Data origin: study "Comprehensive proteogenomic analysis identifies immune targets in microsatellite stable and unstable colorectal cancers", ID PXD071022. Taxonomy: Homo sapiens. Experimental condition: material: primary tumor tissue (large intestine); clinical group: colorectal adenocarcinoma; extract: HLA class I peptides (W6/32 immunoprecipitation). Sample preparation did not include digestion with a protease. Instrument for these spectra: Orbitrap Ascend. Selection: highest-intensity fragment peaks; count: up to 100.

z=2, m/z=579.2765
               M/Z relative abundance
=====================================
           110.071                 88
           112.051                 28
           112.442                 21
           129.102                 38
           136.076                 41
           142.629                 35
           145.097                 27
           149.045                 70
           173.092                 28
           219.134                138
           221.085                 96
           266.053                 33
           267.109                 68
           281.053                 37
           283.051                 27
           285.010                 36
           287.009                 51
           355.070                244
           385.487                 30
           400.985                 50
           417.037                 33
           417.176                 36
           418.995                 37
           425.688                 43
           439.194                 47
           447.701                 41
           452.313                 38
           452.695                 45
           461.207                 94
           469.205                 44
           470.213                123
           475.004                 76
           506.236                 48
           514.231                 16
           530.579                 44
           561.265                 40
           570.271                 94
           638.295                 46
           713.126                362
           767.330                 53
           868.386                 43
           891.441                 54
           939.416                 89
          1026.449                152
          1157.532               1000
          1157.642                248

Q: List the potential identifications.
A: HEKDQETASL (0.99)

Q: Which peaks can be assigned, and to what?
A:
219.134: y2 +SL
891.441: y8
267.109: b2 +HE
638.295: b5 +KDQ
767.330: b6 +E
868.386: b7 +T
939.416: b8 +A
470.213: b8^2
1026.449: b9 +S
425.688: b7-18^2
461.207: b8-18^2
570.271: precursor-18^2
110.071: imm(H)

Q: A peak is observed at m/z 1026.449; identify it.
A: Identity of m/z 1026.449: b9 - the first 9 residues (HEKDQETAS), charge 1+.

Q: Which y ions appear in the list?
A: y2 and y8.

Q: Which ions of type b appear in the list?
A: b2, b5, b6, b7, b8 and b9.

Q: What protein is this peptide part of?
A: RNA-binding protein 41 (RBM41, Q96IZ5), residues 76 to 85.